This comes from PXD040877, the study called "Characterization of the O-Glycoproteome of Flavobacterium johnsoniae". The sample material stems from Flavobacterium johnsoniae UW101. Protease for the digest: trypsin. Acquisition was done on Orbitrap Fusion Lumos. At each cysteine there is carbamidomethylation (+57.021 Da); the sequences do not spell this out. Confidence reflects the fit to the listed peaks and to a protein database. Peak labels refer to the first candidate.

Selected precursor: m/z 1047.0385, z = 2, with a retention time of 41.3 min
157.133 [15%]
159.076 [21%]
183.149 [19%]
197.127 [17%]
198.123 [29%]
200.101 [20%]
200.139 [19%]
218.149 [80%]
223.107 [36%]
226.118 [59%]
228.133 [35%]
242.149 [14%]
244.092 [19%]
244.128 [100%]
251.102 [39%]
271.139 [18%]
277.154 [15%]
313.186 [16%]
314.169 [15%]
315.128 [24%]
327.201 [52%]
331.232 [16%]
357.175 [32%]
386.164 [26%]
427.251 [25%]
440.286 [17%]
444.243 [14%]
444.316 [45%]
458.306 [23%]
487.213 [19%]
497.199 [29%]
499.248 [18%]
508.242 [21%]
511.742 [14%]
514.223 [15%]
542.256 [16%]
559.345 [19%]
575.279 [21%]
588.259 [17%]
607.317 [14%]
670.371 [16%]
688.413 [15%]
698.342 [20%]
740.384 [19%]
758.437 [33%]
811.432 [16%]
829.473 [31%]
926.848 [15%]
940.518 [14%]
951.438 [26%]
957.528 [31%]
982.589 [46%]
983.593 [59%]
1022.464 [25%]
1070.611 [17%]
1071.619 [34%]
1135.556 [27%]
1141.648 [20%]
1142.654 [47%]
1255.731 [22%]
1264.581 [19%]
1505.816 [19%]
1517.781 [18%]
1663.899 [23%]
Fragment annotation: 218.149: y2 +AK | 331.232: y3 +I | 444.316: y4 +L | 559.345: y5 +D | 758.437: y7 +AQ | 829.473: y8 +A | 1142.654: y11 +AIQ(deam) | 1255.731: y12 +L | 1505.816: y14 +SY | 1663.899: y16 +GT | 487.213: b5 | 588.259: b6 +T | 951.438: b9 +SYL | 1022.464: b10 +A | 511.742: b10++ | 1135.556: b11 +I | 1264.581: b12 +Q(deam) | 200.139: y2-H2O | 670.371: y6-NH3 | 940.518: y9-H2O | 159.076: a2 | 271.139: int AAQ | 314.169: int AIQ(deam) | 315.128: int AQD | 357.175: int QDL | 386.164: int AAQD | 427.251: int LAIQ(deam)
Candidate sequences:
#1 DADKGTSYLAIQ(deam)AAQDLIAK 0.90
Share of listed intensity explained: 41%
Cleavages seen: 13 of 19
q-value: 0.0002
Organism: Flavobacterium johnsoniae
Observed mass: 2092.062 Da
Order not fixed by the main ion series: D1-K4, S7-Y8, A14-Q15, A19-K20